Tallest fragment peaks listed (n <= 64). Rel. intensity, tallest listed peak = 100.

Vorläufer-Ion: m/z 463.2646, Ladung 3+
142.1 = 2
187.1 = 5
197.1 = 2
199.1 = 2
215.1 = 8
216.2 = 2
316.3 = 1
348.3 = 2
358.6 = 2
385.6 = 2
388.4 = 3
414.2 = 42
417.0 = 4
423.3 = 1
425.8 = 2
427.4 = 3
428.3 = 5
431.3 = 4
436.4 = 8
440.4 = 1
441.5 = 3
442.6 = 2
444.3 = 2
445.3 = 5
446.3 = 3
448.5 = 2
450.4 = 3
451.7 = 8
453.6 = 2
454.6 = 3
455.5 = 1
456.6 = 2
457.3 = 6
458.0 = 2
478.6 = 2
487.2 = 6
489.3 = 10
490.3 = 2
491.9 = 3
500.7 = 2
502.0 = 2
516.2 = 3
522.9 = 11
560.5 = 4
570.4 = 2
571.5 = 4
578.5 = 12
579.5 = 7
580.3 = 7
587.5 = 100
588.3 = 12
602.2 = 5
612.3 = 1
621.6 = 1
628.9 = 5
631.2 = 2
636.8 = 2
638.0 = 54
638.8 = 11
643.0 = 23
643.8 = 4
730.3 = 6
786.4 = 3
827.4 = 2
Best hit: ITEAEKNITLQK (prob. 0.99)
Modifications: none | Calculated monoisotopic mass: 1386.7718 Da | Precursor mass error: +0.1 ppm | Matched intensity: 59% | Bond coverage: 7 of 11
Fragment assignments: 187.1 -> a2, 197.1 -> b2-H2O, 215.1 -> b2, 388.4 -> y3, 414.2 -> y7-H2O++ or y7-NH3++, 450.4 -> b8++, 487.2 -> y8++, 489.3 -> y4, 490.3 -> y4 isotope, 500.7 -> b9++, 522.9 -> y9++, 578.5 -> y10-H2O++, 587.5 -> y10++, 602.2 -> y5, 638.0 -> y11++, 786.4 -> b7

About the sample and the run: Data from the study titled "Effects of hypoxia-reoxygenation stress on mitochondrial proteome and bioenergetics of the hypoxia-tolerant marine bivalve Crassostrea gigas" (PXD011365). The biological material was derived from Magallana gigas. The sample: material: gill mitochondria; extract: phosphoprotein-enriched mitochondrial proteins. Digestion was done with trypsin. Fragment tolerance: 0.5 m/z.